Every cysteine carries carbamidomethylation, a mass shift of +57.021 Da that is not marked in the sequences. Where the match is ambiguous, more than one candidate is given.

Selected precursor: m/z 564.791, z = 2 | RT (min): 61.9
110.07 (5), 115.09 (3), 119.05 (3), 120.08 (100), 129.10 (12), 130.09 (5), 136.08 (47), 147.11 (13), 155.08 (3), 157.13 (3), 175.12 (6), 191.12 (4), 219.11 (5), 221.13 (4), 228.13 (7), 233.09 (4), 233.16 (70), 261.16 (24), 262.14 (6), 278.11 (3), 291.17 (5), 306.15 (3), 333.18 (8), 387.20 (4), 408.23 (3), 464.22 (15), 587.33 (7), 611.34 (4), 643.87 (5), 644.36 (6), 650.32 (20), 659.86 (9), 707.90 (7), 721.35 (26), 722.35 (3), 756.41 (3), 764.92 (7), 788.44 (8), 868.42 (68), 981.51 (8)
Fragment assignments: Imm-F = 120.08 | y1-H2O = 129.10 | y1-NH3 = 130.09 | y1 = 147.11 | internal-FA-CO = 191.12 | internal-FA = 219.11 | a2 = 233.16 | b2 = 261.16 | y2 = 262.14 | internal-FAS = 306.15 | y3 = 333.18 | b3 = 408.23 | y4 = 464.22 | y6 = 650.32 | y7 = 721.35 | y8 = 868.42 | y9 = 981.51
Match: FLFASVMADK
Confidence in the match: very high
Modifications: none
Chemical formula: C53H81N11O14S
Monoisotopic mass: 1127.5685 Da
Backbone bonds with an ion: 8 of 9
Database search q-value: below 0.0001
Observed mass: 1127.567 Da

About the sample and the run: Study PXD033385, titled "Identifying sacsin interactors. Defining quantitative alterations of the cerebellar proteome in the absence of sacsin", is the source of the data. Species in the dataset: Homo sapiens and Mus musculus. Sample conditions: strain: C57BL/6; material: cerebellum; genotype: Sacs knockout; extract: whole tissue lysate (8 M urea); method: Orbitrap Exploris 480. The protein sample was treated with trypsin for digestion. Acquired with HCD fragmentation.